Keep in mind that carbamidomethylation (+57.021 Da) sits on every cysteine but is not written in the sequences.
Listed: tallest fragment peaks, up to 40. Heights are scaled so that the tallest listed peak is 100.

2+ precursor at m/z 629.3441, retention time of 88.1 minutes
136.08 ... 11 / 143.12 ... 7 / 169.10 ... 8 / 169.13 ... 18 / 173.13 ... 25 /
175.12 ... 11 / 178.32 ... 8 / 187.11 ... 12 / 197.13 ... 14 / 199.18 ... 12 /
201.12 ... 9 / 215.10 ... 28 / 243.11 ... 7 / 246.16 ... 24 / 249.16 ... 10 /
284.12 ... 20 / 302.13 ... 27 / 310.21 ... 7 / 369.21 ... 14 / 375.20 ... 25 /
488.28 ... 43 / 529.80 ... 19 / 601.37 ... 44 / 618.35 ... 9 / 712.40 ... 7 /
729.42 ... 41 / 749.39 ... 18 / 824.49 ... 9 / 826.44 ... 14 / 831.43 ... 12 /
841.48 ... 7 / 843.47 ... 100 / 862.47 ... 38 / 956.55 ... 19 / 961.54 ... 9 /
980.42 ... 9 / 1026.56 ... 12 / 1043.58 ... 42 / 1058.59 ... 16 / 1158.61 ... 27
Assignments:
175.12: y1
246.16: y2
375.20: y3
488.28: y4
601.37: y5
729.42: y6
843.47: y7
956.55: y8
1043.58: y9
1158.61: y10
215.10: b2
302.13: b3
712.40: y6-NH3
826.44: y7-NH3
1026.56: y9-NH3
284.12: b3-H2O
187.11: a2
243.11: internal NQ
Possible peptides: {"VDSLNQLLEAR": "99%"}
Formula: C53H92N16O19; Mass error: +0.9 ppm; Bond coverage: 10 of 10; Observed mass: 1256.674 Da
Looks chimeric with: SLPVLMVTAEAK (2+, m/z 629.86): b2 201.12, y6 618.35, y7 749.39, y8 862.47, y9 961.54, y10 1058.59

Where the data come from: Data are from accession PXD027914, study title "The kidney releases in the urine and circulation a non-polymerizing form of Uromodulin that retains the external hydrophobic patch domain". Sample conditions: organism: Homo sapiens; method: Orbitrap Fusion Lumos, trypsin digest, EThcD. Proteins were digested with trypsin. Acquired with HCD fragmentation.